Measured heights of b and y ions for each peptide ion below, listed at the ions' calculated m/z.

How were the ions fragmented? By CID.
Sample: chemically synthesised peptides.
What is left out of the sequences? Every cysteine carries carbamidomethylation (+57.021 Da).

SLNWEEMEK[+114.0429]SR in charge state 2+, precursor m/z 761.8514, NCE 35
262.15	190	y2
315.17	100	b3
447.21	20	y6^2
501.25	460	b4
504.29	460	y3
511.73	10	y7^2
604.77	250	y8^2
630.29	150	b5
631.28	50	b9^2
633.33	599	y4
661.79	999	y9^2
718.34	100	y10^2
764.37	10	y5
890.37	60	b7
893.41	689	y6
1019.41	100	b8
1022.46	749	y7
1208.54	360	y8
1261.55	160	b9
1322.58	80	y9
1348.58	80	b10

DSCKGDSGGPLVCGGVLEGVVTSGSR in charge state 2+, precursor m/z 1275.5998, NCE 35
406.20	30	y4
507.25	120	y5
548.21	40	b5
606.32	140	y6
663.24	180	b6
705.39	20	y7
750.27	20	b7
762.41	410	y8
807.29	20	b8
864.32	40	b9
872.46	20	y18^2
891.45	210	y9
944.48	10	y20^2
961.37	20	b10
972.94	20	b20^2
1004.54	330	y10
1030.51	30	y22^2
1073.00	10	b22^2
1074.45	70	b11
1094.55	120	y23^2
1103.61	70	y11
1116.52	20	b23^2
1145.03	10	b24^2
1160.63	130	y12
1173.52	310	b12
1174.57	210	y24^2
1217.65	939	y13
1218.09	569	y25^2
1333.55	70	b13
1377.68	999	y14
1390.57	30	b14
1447.59	20	b15
1476.75	290	y15
1546.66	110	b16
1589.83	20	y16
1659.75	80	b17
1686.88	260	y17
1743.91	170	y18
1788.79	160	b18
1800.93	150	y19
1845.81	20	b19
1887.96	390	y20
1944.88	80	b20

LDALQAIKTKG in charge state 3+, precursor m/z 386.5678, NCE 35
229.12	200	b2
273.68	10	y5^2
300.16	40	b3
309.20	40	y6^2
373.23	140	y7^2
429.77	160	y8^2
433.28	20	y4
465.29	999	y9^2
522.81	649	y10^2
541.30	20	b5
546.36	20	y5
612.34	10	b6
617.40	20	y6

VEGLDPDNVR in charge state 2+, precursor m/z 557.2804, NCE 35
175.12	10	y1
229.12	270	b2
274.19	20	y2
286.14	200	b3
300.66	40	y5^2
358.17	20	y6^2
388.23	40	y3
399.22	160	b4
443.22	40	y8^2
503.26	10	y4
507.75	90	y9^2
514.25	500	b5
600.31	999	y5
715.34	779	y6
726.33	20	b7
828.42	80	y7
840.37	10	b8
885.44	929	y8
939.44	30	b9
1014.49	20	y9

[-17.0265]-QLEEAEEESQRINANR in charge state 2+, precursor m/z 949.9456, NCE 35
289.16	20	y2
354.17	60	b3
360.20	60	y3
474.24	140	y4
479.76	320	y8^2
483.21	90	b4
544.28	280	y9^2
554.25	110	b5
587.33	190	y5
608.81	410	y10^2
673.33	50	y11^2
683.29	90	b6
708.84	639	y12^2
743.43	20	y6
773.37	400	y13^2
805.87	40	b14^2
812.33	40	b7
837.89	60	y14^2
862.89	10	b15^2
871.49	20	y7
894.43	10	y15^2
941.37	999	b8
958.52	20	y8
1028.41	30	b9
1156.46	50	b10
1312.57	130	b11
1425.65	70	b12
1539.69	70	b13
1610.73	30	b14
1724.77	100	b15

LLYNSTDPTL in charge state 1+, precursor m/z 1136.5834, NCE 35
330.20	30	y3
445.23	30	y4
504.28	40	b4
546.28	50	y5
591.31	70	b5
633.31	30	y6
692.36	60	b6
747.35	90	y7
807.39	999	b7
904.44	10	b8
910.42	170	y8
1005.49	260	b9
1023.50	40	y9

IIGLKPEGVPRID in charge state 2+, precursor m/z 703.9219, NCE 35
227.18	30	b2
284.20	160	b3
397.28	70	b4
403.23	20	y3
441.74	20	y8^2
500.28	140	y4
502.81	10	b10^2
505.79	100	y9^2
525.38	30	b5
562.33	20	y10^2
580.86	130	b11^2
590.84	200	y11^2
599.35	30	y5
622.43	60	b6
637.40	160	b12^2
647.38	120	y12^2
656.37	130	y6
751.47	40	b7
785.42	30	y7
882.47	999	y8
907.56	60	b9
1010.56	110	y9
1160.71	20	b11
1180.67	60	y11

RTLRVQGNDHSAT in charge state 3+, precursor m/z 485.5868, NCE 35
377.74	133	b6^2
463.27	133	b8^2
464.71	999	y9^2
520.78	932	b9^2
589.31	999	b10^2
632.83	200	b11^2
668.35	200	b12^2

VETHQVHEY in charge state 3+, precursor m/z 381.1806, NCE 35
182.08	80	y1
229.12	180	b2
234.12	30	b4^2
298.15	30	b5^2
311.12	50	y2
330.17	20	b3
338.16	70	y5^2
406.69	50	y6^2
416.21	170	b7^2
448.18	50	y3
457.21	959	y7^2
467.22	40	b4
480.73	180	b8^2
521.73	999	y8^2
547.25	30	y4
675.31	40	y5